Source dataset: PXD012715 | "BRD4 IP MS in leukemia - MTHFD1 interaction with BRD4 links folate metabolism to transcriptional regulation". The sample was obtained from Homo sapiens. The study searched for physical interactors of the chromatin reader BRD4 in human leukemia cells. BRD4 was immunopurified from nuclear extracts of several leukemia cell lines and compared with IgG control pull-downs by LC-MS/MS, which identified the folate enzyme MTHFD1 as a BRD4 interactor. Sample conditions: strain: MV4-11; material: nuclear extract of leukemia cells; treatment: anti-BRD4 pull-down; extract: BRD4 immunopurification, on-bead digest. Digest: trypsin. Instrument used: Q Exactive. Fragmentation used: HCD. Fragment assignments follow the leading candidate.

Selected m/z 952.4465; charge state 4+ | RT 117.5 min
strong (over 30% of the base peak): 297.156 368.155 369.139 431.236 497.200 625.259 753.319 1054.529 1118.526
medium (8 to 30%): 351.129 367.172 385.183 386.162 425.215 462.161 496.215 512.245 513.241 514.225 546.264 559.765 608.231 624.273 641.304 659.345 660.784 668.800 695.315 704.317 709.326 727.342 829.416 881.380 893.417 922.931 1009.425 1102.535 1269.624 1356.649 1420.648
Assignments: 431.236 y3, 546.264 y4, 659.345 y5, 893.417 y7, 1118.526 y9, 559.765 y9^2, 1420.648 y12, 922.931 y16^2, 369.139 b3, 497.200 b4, 625.259 b5, 753.319 b6, 881.380 b7, 1009.425 b8, 829.416 y7-64, 1054.529 y9-64, 1269.624 y11-64, 1356.649 y12-64, 351.129 b3-18, 608.231 b5-17, 297.156 internal-PQA, 385.183 internal-QQQ, 425.215 internal-PQAQ, 512.245 internal-PQAQS, 513.241 internal-QQQQ, 514.225 internal-EQQQ
Top candidate: [Gln->pyro-Glu]-QEQQQQQQQQAAAVAAAATPQAQSSQPQSM[Oxidation]LDQQR
Estimated confidence: 0.90
Competing matches: none in contention
Modifications: cyclisation to pyroglutamate on the N-terminus and oxidation on M30
Chemical formula: C153H248N52O60S
Calculated monoisotopic mass: 3805.7674 Da
Cleavages seen: 13 of 34
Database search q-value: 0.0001
Taxon: Homo sapiens
Order not shown by the fragments: Q1-Q3, Q9-T19, P20-Q23, S24-Q26, P27-Q28, S29-M30, Q33-R35